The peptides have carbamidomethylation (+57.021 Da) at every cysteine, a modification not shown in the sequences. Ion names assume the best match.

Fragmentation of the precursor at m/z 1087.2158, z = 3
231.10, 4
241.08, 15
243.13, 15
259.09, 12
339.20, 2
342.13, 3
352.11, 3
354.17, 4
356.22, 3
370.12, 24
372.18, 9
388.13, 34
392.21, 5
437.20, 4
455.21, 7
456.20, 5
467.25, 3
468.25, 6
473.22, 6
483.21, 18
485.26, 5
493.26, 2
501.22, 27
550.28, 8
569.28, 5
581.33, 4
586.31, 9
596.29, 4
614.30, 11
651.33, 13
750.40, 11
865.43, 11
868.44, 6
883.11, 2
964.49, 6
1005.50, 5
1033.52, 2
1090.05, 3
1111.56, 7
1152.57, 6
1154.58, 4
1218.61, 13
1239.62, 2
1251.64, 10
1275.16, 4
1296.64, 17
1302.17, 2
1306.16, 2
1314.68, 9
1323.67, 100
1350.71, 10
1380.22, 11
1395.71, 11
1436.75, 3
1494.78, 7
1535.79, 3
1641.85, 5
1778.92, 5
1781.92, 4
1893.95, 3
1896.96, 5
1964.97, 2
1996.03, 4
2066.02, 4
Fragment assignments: a2 at 231.10; b2-H2O at 241.08; internal EL at 243.13; b2 at 259.09; internal PIGA at 339.20; internal EEL-H2O at 354.17; internal ELL at 356.22; b3-H2O at 370.12; internal EEL at 372.18; b3 at 388.13; y4 at 392.21; internal PIGAE at 468.25; a4 at 473.22; b4-H2O at 483.21; internal EELL at 485.26; y5 at 493.26; b4 at 501.22; y6 at 550.28; internal PIGAEI at 581.33; a5 at 586.31; b5-H2O at 596.29; b5 at 614.30; y7 at 651.33; y8 at 750.40; y9 at 865.43; y10 at 964.49; y20++ at 1033.52; y21++ at 1090.05; y11 at 1111.56; y22++ at 1154.58; y24++ at 1218.61; y12 at 1239.62; y25++ at 1275.16; y13 at 1296.64; y26-H2O++ at 1314.68; y26++ at 1323.67; y27++ at 1380.22; y14 at 1395.71; y28++ at 1436.75; y15 at 1494.78; y16 at 1641.85; y17 at 1778.92; y18 at 1893.95; y19 at 1964.97; y20 at 2066.02
Rank 1: EEELLPIGAEITADHFVVGQFVDVTGTSTGK [confident]
Modifications: none; Theoretical neutral mass: 3258.6296 Da; Cleavages seen: 25 of 30; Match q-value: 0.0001; Source protein: Large ribosomal subunit protein uL3 (rplC, A0A3G8M6I9); Observed mass: 3258.626 Da; Residues the ladder does not order: G8-A9, S28-K31

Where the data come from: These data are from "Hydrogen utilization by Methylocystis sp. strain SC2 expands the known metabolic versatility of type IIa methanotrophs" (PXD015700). Species: Methylocystis hydrogenophila. Experimental condition: strain: SC2; material: cells. The proteins had been digested by trypsin. Instrument | Q Exactive.